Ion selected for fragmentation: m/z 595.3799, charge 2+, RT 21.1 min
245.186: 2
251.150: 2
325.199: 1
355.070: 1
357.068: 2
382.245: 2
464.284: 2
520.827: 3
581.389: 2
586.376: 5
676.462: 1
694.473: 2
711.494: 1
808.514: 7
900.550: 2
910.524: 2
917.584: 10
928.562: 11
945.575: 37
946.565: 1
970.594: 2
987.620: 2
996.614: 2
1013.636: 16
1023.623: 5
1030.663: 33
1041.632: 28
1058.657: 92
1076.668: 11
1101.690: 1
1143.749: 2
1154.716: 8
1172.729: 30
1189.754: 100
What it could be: {"APRKKLNHLL": "secure"}
Mods: none
Calculated mass: 1188.7455 Da
Mass error: -0.2 ppm
Backbone bonds with an ion: 6 of 9
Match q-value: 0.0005
Source protein: Condensin-2 complex subunit G2 (NCAPG2, Q86XI2)
Residues: 780-789
Order not fixed by the main ion series: A1-R3
Identified fragments: 245.186 is y2, 251.150 is int. HL, 325.199 is b3, 382.245 is y3, 464.284 is b8-H2O^2+, 520.827 is b9-H2O^2+, 581.389 is b5, 586.376 is precursor-H2O^2+, 676.462 is b6-H2O, 694.473 is b6, 808.514 is b7, 917.584 is a8, 945.575 is b8, 1030.663 is a9, 1041.632 is b9-NH3, 1058.657 is b9, 1101.690 is y9-NH3, 1189.754 is precursor

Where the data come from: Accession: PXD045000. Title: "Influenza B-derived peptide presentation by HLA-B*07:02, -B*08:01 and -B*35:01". The sample comes from Homo sapiens. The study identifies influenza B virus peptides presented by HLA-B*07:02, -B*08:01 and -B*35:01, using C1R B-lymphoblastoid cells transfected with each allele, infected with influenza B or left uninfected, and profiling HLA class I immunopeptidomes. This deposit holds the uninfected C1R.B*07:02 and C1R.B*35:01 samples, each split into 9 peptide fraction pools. Sample details: strain: C1R.B*07:02; material: B-lymphoblastoid cells; genotype: transfected with HLA-B*07:02; treatment: uninfected; extract: HLA class I peptides immunopurified with W6/32 antibody; fraction: pool 5. Protease: none. The mass spectrometer was Q Exactive.